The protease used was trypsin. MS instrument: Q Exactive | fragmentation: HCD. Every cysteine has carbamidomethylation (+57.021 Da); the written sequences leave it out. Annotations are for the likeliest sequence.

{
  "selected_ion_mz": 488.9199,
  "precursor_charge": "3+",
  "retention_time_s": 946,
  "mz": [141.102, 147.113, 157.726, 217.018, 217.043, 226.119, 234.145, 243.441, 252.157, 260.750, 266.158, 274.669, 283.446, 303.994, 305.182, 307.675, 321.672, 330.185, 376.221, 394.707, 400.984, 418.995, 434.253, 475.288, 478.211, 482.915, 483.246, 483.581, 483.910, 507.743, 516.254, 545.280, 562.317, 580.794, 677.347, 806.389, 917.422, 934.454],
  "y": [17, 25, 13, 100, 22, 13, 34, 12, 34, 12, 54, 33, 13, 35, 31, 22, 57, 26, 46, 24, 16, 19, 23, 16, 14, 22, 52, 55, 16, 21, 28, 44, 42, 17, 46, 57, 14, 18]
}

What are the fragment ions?
y1 147.11
y2 234.15
y3 305.18
y4 376.22
y5 475.29
y6 562.32
y7 677.35
y8 806.39
y9 934.45
y10++ 516.25
b2 266.16
b4 434.25
b6++ 330.19
b7++ 394.71
b11++ 580.79
y9-NH3 917.42
y10-NH3++ 507.74
b6-NH3++ 321.67
prec-H2O+++ 482.92
prec-NH3+++ 483.25
internal PQ 226.12
prec-NH3+++ isotope 483.58

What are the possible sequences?
* HKPAPQEDSVAASK 0.99